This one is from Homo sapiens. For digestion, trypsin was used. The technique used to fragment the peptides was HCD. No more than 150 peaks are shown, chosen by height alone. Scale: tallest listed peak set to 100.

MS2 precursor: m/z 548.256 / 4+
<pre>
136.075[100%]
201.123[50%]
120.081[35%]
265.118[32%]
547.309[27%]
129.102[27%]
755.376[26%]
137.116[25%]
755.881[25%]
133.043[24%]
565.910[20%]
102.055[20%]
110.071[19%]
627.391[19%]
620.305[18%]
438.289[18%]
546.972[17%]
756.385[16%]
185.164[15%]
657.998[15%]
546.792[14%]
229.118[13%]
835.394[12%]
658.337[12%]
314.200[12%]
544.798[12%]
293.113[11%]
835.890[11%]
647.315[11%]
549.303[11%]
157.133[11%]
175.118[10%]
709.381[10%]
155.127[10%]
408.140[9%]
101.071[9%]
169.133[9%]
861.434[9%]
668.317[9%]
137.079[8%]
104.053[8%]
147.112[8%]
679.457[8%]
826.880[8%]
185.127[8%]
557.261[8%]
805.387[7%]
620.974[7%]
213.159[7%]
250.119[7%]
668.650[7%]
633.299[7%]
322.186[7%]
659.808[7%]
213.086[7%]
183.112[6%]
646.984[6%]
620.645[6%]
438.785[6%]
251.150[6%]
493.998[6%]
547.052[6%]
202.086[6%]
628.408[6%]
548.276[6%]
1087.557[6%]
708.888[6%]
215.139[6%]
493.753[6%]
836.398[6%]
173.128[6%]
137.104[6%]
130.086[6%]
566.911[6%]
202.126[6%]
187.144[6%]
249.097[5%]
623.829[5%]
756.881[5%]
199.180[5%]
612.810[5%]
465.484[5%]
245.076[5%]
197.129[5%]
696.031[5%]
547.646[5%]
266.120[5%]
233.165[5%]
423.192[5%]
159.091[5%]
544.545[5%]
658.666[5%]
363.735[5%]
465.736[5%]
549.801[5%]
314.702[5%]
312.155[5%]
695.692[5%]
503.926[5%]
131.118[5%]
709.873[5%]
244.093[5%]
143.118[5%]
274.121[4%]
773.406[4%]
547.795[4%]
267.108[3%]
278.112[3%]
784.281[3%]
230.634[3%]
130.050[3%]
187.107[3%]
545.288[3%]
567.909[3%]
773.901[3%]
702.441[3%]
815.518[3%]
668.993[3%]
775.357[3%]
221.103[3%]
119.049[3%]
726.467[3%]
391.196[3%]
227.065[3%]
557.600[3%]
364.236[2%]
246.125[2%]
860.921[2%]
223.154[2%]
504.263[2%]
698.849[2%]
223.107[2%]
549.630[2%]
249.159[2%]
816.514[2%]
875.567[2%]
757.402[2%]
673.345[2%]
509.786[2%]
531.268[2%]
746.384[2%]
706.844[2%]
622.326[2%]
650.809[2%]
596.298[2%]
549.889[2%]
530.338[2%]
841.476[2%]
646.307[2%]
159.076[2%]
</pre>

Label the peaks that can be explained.
| m/z | ion |
|---|---|
| 136.075 | immonium Y |
| 265.118 | a2 |
| 755.376 | y13^2+ |
| 755.881 | y13^2+ isotope |
| 133.043 | immonium C(cam) |
| 102.055 | immonium E |
| 110.071 | immonium H |
| 627.391 | y5 |
| 756.385 | y13^2+ 2nd isotope |
| 835.394 | y14^2+ |
| 314.200 | y5^2+ |
| 293.113 | b2 |
| 835.890 | y14^2+ isotope |
| 175.118 | y1 |
| 408.140 | b3 |
| 137.079 | immonium Y isotope |
| 104.053 | immonium M |
| 826.880 | y14-NH3^2+ |
| 557.261 | y14^3+ |
| 633.299 | y16^3+ |
| 1087.557 | y9 |
| 836.398 | y14^2+ 2nd isotope |
| 756.881 | y13^2+ 3rd isotope |
| 612.810 | y10^2+ |
| 266.120 | a2 isotope |
| 363.735 | y6^2+ |
| 314.702 | y5^2+ isotope |
| 312.155 | internal DVP |
| 503.926 | y13^3+ |
| 726.467 | y6 |
| 557.600 | y14^3+ isotope |
| 364.236 | y6^2+ isotope |
| 504.263 | y13^3+ isotope |
| 706.844 | y12^2+ |
| 530.338 | y4 |
| 841.476 | y7 |

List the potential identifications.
{"YEDIC[Carbamidomethyl]PSTHN[Deamidated]MDVPNIKR": "99%"}